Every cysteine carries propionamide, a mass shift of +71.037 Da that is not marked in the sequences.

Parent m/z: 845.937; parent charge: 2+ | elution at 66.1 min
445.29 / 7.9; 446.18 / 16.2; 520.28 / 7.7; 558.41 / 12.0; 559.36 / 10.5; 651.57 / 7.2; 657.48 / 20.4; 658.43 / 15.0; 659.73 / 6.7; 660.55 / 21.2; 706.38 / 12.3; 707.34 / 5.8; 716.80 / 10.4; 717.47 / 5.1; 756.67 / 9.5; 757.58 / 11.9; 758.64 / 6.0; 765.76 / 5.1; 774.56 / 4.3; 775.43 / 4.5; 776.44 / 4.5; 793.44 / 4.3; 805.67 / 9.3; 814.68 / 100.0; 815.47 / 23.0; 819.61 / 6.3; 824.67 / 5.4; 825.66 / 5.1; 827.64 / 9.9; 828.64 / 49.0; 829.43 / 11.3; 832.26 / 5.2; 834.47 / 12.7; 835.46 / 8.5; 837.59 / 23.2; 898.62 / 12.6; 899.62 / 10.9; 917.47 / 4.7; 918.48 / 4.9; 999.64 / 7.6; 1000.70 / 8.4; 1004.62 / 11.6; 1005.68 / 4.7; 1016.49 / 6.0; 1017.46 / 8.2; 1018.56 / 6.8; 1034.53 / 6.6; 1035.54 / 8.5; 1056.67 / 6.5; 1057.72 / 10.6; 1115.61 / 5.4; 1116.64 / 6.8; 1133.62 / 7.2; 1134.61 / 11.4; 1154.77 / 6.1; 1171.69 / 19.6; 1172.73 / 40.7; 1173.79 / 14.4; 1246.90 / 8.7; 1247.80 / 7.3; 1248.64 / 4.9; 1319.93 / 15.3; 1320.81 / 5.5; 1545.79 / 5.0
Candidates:
  GSDLM[+15.9949]N[+0.9840]GTAAVVLNAIK (0.95)
Calculated mass: 1689.8607 Da | Matched intensity: 24% | Cleavages seen: 9 of 16 | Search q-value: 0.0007 | Species: Clostridioides difficile
Matched peaks:
  445.29 y4
  520.28 b5
  558.41 y5
  657.48 y6
  756.67 y7
  775.43 b8-18
  776.44 b8-17
  793.44 b8
  827.64 y8
  898.62 y9
  917.47 b10-18
  918.48 b10-17
  999.64 y10
  1016.49 b11-18
  1017.46 b11-17
  1034.53 b11
  1056.67 y11
  1115.61 b12-18
  1116.64 b12-17
  1133.62 b12
  1154.77 y12-17
  1171.69 y12

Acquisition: Organism(s): Clostridioides difficile 630. Sample conditions: strain: 630Δerm; material: cells; extract: cytosolic protein fraction; medium: brain heart infusion (BHI) complex medium; time: late exponential phase; internal standard: 15N-labelled cells grown on 15N-CDCM. Cleaved with trypsin. These are CID spectra acquired on LTQ Orbitrap Velos. Fragments were measured at unit resolution, so match them within 0.5 m/z.